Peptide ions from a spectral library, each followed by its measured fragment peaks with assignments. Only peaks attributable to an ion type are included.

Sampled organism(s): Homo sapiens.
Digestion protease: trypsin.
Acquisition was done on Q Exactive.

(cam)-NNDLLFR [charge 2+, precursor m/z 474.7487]
120.081 4233 [imm(F)]; 158.092 1296 [y1-NH3]; 172.072 629 [b1]; 175.119 8564 [y1]
201.123 929 [int. DL-CO]; 229.118 678 [int. DL]; 269.088 828 [b2-NH3]; 305.160 2290 [y2-NH3]
322.184 9999 [y2]; 384.115 1106 [b3-NH3]; 435.271 9340 [y3]; 548.355 6616 [y4]
663.382 4902 [y5]; 760.398 1026 [y6-NH3]; 777.426 1952 [y6]
Match probability: 0.90

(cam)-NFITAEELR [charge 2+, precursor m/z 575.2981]
102.055 196 [imm(E)]; 112.087 293 [imm(R-NH3)]; 120.080 5576 [imm(F)]; 144.077 2903 [a1]
155.081 201 [int. TA-H2O]; 158.092 571 [y1-NH3]; 172.072 4201 [b1]; 173.092 635 [int. TA]
175.119 2336 [y1]; 288.203 2854 [y2]; 291.145 8642 [a2]; 302.111 1301 [b2-NH3]
319.140 3484 [b2]; 330.130 215 [int. AEE]; 417.247 893 [y3]; 431.177 230 [int. TAEE]
432.225 208 [b3]; 546.286 1147 [y4]; 617.325 2553 [y5]; 701.343 239 [y6-NH3]
718.372 9999 [y6]; 813.444 303 [y7-H2O]; 814.430 265 [y7-NH3]; 831.456 8100 [y7]
978.521 451 [y8]
Match probability: 0.85